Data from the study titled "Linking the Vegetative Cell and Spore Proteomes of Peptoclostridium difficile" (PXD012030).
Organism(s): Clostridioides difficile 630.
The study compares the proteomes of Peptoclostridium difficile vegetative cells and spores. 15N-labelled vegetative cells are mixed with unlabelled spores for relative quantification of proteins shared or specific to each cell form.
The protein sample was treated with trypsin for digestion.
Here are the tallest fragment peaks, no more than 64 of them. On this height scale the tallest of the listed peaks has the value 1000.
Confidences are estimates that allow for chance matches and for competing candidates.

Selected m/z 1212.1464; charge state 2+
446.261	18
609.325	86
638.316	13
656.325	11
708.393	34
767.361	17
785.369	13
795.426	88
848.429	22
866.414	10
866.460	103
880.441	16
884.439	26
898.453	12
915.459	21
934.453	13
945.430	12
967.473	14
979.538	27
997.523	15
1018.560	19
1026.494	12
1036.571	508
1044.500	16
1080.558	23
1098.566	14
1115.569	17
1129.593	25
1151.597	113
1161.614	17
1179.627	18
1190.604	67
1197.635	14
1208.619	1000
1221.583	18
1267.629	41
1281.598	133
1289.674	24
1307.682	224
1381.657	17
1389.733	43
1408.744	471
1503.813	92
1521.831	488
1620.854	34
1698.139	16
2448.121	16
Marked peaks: 446.261 y4, 609.325 y5 +Y, 708.393 y6 +V, 795.426 y7 +S, 866.460 y8 +A, 979.538 y9 +I, 1036.571 y10 +G, 1151.597 y11 +D, 1208.619 y12 +G, 1307.682 y13 +V, 1408.744 y14 +T, 1521.831 y15 +L, 1018.560 y10-H2O, 1190.604 y12-H2O, 1289.674 y13-H2O, 1503.813 y15-H2O, 785.369 b8-H2O, 884.439 b9-H2O, 997.523 b10-H2O, 1098.566 b11-H2O, 1197.635 b12-H2O
Match: VELTDTGSVLTVGDGIASVYGLEK
Confidence: good
PTMs: none | Elemental formula: C106H175N25O39 | Monoisotopic mass: 2422.2479 Da | Error: +12.5 ppm | Share of listed intensity explained: 85% | Taxon: Clostridioides difficile